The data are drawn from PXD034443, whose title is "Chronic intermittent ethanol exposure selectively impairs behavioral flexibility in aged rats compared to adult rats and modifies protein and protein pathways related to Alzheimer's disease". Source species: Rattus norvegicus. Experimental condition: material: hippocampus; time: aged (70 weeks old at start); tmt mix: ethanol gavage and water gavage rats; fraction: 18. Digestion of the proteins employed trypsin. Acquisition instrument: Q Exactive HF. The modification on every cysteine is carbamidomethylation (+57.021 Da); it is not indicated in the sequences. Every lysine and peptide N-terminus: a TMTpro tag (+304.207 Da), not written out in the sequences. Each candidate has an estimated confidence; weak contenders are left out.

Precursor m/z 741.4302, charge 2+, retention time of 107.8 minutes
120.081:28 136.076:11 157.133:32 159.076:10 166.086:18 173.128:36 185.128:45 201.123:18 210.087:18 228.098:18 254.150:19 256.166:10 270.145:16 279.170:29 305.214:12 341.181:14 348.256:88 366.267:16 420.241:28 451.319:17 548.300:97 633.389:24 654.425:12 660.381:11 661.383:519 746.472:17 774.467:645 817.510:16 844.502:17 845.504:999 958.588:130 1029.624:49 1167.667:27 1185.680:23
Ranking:
1. DQLLAIASSLF	firm
Modified residues: only the fixed ones; Molecular formula: C62[13C]7H113N13[15N]2O20; Precursor error: -0.2 ppm; Share of listed intensity explained: 91%; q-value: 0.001; Protein: Propionyl-CoA carboxylase alpha chain, mitochondrial (Pcca, P14882); Species: Rattus norvegicus; Neutral mass: 1480.846 Da; Peptide ends: one end was not made by the enzyme
What each peak is:
- b5, 845.50
- b4, 774.47
- b3, 661.38
- b6, 958.59
- b2, 548.30
- b7, 1029.62
- int. LA, 185.13
- int. SL-CO, 173.13
- int. LA-CO, 157.13
- y2, 279.17
- immonium F, 120.08
- b1, 420.24
- a3, 633.39
- b9-H2O, 1185.68
- y1, 166.09
- int. SL, 201.12
- a4, 746.47
- a5, 817.51
- tag ion, 305.21
- int. AIA, 256.17
- int. AS, 159.08